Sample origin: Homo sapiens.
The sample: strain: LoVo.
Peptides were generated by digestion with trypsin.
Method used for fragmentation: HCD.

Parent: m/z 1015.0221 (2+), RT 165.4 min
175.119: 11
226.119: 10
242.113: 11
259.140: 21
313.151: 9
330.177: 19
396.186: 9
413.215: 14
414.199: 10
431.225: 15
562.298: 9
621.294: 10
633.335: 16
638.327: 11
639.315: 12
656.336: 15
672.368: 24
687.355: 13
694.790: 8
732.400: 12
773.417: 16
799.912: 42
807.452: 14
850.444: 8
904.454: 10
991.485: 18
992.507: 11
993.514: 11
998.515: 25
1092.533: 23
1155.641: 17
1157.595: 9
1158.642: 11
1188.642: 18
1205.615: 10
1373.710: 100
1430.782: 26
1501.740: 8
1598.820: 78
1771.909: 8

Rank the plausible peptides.
[+43.0058]-SKATPGAPALTSMTPTAVER
Match probability: 99%

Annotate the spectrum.
ion	m/z
y1	175.119
internal-PGA	226.119
b2-NH3	242.113
b2	259.140
b3-NH3	313.151
b3	330.177
b4-H2O	413.215
b4-NH3	414.199
b4	431.225
b7-H2O	638.327
b7-NH3	639.315
b7	656.336
y6	672.368
y13²⁺	687.355
y7	773.417
y16²⁺	799.912
y17²⁺	850.444
y8	904.454
y9	991.485
y10	1092.533
y11	1205.615
y13	1373.710
y16	1598.820

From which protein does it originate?
Protein HIRA (HIRA, P54198), residues 573 to 592.

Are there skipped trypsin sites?
Uncut after K2; total 1.